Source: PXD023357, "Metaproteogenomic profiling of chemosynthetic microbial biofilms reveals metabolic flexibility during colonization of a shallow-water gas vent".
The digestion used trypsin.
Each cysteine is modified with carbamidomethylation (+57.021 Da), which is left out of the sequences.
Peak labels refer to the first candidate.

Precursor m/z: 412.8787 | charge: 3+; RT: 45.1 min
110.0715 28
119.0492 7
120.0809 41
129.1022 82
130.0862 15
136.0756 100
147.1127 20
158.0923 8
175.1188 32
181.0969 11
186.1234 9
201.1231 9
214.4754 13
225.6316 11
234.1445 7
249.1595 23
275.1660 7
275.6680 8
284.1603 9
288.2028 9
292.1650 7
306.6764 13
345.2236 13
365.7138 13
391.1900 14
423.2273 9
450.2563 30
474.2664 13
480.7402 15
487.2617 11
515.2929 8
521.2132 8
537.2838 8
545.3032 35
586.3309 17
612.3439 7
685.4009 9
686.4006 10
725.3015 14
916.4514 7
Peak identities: imm. Y 136.0756; y1-NH3 158.0923; y1 175.1188; a2 249.1595; y2 288.2028; y3 345.2236; y7++ 365.7138; y8++ 423.2273; y4 474.2664; y9++ 480.7402; y10++ 537.2838; y5 545.3032
Matches:
1. YIDDGKAEGIR: 99%
Modified residues: none
Formula: C53H85N15O19
Monoisotopic mass: 1235.6146 Da
Intensity explained: 39%
Bonds covered: 9 of 10
Stretches of unproven order: G5-K6